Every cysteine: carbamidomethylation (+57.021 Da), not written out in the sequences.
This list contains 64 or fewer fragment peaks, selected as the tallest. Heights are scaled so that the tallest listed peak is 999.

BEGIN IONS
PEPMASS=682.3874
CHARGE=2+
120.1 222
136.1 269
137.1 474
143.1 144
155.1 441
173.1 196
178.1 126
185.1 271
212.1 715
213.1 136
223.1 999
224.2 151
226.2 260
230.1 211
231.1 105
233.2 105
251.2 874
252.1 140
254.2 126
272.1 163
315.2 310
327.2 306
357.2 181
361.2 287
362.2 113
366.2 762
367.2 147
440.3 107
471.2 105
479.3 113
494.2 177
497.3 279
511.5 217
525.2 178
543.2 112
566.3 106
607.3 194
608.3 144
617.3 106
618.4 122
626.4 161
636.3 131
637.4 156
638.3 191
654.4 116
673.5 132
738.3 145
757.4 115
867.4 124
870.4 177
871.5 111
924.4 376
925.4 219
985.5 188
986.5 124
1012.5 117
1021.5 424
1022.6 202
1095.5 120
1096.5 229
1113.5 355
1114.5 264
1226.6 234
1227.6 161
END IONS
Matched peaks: 137.1 y1-18 | 155.1 y1 | 173.1 b2 | 212.1 y2 | 230.1 b3 | 251.2 y3-18 | 315.2 a4 | 366.2 y4 | 367.2 y4 iso1 | 440.3 b5 | 479.3 y5 | 511.5 y11^2+ | 566.3 y6 | 637.4 y7 | 673.5 parent-18^2+ | 867.4 b10-18 | 924.4 y10 | 925.4 y10 iso1 | 1021.5 y11 | 1022.6 y11 iso1 | 1095.5 b12
Peptide: ATGLPSSLASIPGGK[Label:13C(6)15N(2)] 0.99
Elemental formula: C53[13C]6H102N14[15N]2O20
Error: +0.3 ppm
Explained intensity: 44%
Organism: Homo sapiens
Observed mass: 1362.760 Da

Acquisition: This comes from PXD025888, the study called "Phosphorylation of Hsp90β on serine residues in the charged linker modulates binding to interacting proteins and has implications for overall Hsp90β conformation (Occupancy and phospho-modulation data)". The biological source of the sample is Homo sapiens. The measurements were made on Orbitrap Fusion. The fragment scans are low resolution (about ±0.5 m/z).